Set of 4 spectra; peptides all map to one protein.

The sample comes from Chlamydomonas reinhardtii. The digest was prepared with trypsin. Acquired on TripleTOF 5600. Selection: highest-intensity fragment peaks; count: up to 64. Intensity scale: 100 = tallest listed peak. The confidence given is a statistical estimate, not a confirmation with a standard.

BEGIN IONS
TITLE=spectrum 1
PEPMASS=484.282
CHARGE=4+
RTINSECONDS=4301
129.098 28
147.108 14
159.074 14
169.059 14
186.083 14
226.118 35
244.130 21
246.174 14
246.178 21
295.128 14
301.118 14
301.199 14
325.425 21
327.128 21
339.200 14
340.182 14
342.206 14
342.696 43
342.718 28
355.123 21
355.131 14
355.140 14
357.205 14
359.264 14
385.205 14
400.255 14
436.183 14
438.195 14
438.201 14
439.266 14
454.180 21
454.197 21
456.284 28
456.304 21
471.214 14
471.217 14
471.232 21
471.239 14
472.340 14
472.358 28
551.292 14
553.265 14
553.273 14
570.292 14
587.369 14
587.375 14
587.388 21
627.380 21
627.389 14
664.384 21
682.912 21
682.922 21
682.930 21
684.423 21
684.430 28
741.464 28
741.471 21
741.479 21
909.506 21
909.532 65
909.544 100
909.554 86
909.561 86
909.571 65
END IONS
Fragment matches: 169.059 = b2-NH3, 226.118 = internal PAG, 246.178 = y2, 342.206 = internal DLI, 342.718 = y6^2, 355.123 = b4-NH3, 359.264 = y3, 438.201 = internal PAGPD, 454.197 = b5-NH3, 456.284 = internal VDKI, 471.217 = b5, 472.358 = y4, 553.265 = b6-NH3, 570.292 = b6, 587.375 = y5, 682.912 = y13^2, 684.430 = y6, 741.464 = y7, 909.544 = y9
Possible sequences:
* ANGEVVVDKIPAGPDLIVK | firm

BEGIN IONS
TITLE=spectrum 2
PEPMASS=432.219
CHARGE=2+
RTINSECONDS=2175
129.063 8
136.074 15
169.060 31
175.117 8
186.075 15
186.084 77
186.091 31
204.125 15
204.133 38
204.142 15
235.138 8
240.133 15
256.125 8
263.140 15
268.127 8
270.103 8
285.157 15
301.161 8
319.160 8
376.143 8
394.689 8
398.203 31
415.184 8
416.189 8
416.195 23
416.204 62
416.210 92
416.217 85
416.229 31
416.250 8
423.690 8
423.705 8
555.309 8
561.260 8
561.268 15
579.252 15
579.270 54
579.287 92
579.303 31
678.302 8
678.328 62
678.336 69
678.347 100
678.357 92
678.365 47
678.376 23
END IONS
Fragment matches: 136.074 = Y immonium, 169.060 = b2-NH3, 186.084 = b2, 204.133 = y2, 268.127 = b3-NH3, 285.157 = b3, 319.160 = y3, 398.203 = y4-H2O, 416.217 = y4, 423.705 = prec-NH3^2, 561.268 = y5-H2O, 579.270 = y5, 678.347 = y6
Possible sequences:
* GQVYPDGK | firm

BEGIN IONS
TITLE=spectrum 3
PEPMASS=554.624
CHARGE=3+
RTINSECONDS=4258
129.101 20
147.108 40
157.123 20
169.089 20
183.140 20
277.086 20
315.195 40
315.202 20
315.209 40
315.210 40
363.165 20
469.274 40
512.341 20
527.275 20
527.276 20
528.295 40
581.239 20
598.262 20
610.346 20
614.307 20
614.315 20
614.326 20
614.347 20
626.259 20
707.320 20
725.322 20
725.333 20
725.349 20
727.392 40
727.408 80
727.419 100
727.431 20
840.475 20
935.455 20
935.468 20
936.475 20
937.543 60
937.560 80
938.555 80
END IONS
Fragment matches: 129.101 = y1-H2O, 315.202 = y3, 469.274 = y9^2, 527.276 = y5, 614.315 = y6, 626.259 = b5, 707.320 = b6-H2O, 725.322 = b6, 727.392 = y7, 840.475 = y8, 935.455 = b8, 937.543 = y9
Possible sequences:
* YSEM[+15.9949]VVPILSPDPAK | firm

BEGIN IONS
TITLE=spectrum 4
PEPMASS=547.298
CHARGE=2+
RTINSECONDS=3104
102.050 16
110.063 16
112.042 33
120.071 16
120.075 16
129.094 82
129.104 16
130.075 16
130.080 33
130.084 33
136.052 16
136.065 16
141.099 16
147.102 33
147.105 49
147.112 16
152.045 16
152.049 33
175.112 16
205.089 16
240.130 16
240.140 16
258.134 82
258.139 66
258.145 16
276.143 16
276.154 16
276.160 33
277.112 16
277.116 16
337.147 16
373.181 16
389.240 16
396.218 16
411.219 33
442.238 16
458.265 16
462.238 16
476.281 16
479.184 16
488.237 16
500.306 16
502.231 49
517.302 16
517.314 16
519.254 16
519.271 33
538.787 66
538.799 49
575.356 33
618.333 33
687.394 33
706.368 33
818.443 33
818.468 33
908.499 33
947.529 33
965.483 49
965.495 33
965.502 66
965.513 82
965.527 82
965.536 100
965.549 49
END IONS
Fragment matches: 130.084 = y1-NH3, 147.112 = y1, 258.145 = y2-H2O, 276.154 = y2, 373.181 = b4-NH3, 389.240 = y3, 458.265 = y4-H2O, 476.281 = y4, 502.231 = b5-NH3, 519.254 = b5, 538.787 = prec-NH3^2, 618.333 = b6, 818.443 = b8, 965.495 = y9
Possible sequences:
* KGGFEVSIEK | firm

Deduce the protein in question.
Cytochrome f (petA, P23577).

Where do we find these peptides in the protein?
YSEMVVPILSPDPAK (154-168), GQVYPDGK (188-195), KGGFEVSIEK (220-229), ANGEVVVDKIPAGPDLIVK (230-248).

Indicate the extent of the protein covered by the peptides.
Coverage: 52 of 317 residues, 16%.